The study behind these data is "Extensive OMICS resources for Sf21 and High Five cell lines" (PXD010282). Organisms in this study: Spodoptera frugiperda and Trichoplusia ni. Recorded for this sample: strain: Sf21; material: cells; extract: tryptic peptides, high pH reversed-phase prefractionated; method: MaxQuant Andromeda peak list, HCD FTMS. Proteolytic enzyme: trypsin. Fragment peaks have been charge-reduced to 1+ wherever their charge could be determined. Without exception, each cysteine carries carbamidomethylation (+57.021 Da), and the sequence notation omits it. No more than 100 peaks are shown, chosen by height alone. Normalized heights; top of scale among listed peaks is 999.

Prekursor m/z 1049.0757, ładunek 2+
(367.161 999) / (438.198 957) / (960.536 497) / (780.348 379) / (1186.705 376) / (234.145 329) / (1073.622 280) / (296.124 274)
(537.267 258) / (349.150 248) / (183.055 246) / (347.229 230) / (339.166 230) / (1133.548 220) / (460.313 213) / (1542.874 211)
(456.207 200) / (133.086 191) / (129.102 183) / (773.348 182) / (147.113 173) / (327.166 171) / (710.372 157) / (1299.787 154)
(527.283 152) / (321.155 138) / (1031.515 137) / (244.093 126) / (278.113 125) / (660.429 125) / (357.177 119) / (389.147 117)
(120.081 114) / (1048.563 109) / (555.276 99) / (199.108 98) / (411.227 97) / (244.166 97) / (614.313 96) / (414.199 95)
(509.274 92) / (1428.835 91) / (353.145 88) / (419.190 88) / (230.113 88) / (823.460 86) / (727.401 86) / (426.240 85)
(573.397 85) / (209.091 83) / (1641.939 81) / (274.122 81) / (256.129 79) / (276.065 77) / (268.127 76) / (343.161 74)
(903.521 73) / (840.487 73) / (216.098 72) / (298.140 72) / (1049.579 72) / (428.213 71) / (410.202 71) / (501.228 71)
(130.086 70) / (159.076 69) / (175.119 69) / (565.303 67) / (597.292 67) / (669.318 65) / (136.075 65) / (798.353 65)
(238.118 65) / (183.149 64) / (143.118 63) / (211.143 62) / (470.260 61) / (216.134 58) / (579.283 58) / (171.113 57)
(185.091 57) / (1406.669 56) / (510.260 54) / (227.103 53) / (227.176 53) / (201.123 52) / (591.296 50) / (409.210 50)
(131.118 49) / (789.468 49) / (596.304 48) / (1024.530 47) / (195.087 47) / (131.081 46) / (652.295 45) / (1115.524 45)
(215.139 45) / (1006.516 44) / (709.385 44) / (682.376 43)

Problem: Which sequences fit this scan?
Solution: EPSAAVNEILLGNESLLLSK
ID confidence: confident, 99%

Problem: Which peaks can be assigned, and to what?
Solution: 129.102 (y1-H2O), 130.086 (y1-NH3), 131.081 (internal SA-CO), 143.118 (internal AV-CO), 147.113 (y1), 159.076 (internal SA), 171.113 (internal AV), 185.091 (internal PS), 199.108 (a2), 201.123 (internal SL), 209.091 (b2-H2O), 216.098 (internal NE-CO), 216.134 (y2-H2O), 227.103 (b2), 227.176 (internal IL), 230.113 (internal SAA), 234.145 (y2), 238.118 (internal PSA-H2O), 244.093 (internal NE), 256.129 (internal PSA), 296.124 (b3-H2O), 327.166 (internal PSAA), 339.166 (internal NEI-H2O), 343.161 (internal VNE), 347.229 (y3), 357.177 (internal NEI), 367.161 (b4-H2O), 414.199 (internal AVNE), 426.240 (internal PSAAV), 428.213 (a5), 438.198 (b5-H2O), 456.207 (b5), 460.313 (y4), 470.260 (internal NEIL), 527.283 (a6), 537.267 (b6-H2O), 555.276 (b6), 573.397 (y5), 652.295 (b7-NH3), 660.429 (y6), 669.318 (b7), 780.348 (b8-H2O), 789.468 (y7), 903.521 (y8), 960.536 (y9), 1006.516 (b10-H2O), 1024.530 (b10), 1073.622 (y10), 1186.705 (y11), 1299.787 (y12), 1428.835 (y13), 1542.874 (y14), 1641.939 (y15)

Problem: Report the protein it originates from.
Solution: Uncharacterized protein LOC118274397 (LOC118274397, A0A9R0EP01, Spodoptera frugiperda), residues 251 to 270 (shared; other genes: 1).

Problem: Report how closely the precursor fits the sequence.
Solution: Since the calculated m/z is 1049.0755, the error works out to +0.2 ppm.